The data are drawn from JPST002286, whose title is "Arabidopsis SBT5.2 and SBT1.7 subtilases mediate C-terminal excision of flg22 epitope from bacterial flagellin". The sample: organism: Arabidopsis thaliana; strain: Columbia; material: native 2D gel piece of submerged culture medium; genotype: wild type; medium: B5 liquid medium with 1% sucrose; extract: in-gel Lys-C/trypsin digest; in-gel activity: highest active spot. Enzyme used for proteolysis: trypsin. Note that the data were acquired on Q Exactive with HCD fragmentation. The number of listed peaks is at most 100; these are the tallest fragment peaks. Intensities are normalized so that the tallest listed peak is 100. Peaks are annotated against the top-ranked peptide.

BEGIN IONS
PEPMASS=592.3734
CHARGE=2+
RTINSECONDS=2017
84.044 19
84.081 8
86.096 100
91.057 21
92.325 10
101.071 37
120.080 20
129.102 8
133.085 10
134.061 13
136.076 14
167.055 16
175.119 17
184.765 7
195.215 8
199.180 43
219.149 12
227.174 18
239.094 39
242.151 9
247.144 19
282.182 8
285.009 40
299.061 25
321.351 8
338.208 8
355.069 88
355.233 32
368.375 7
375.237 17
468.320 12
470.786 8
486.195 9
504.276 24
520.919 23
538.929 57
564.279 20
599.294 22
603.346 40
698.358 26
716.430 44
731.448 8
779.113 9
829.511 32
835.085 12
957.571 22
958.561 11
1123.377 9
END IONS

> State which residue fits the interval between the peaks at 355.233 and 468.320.
Spacing 113.087 -> leucine or isoleucine (L/I), residue mass 113.084.

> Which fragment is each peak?
y1 +R = 175.119, y3 +LS = 375.237, y4 +E = 504.276, y5 +V = 603.346, y6 +L = 716.430, y7 +L = 829.511, y8 +Q = 957.571, b2 +LL = 227.174, b3 +Q = 355.233, b4 +L = 468.320, b3-17 = 338.208, a2 = 199.180, immonium E-18 = 84.044, immonium L/I = 86.096, immonium Q = 101.071

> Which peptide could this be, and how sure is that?
LLQLLVELSR [firm, 99%]

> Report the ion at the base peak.
That peak, m/z 86.096, is immonium L/I: the immonium ion of leucine or isoleucine.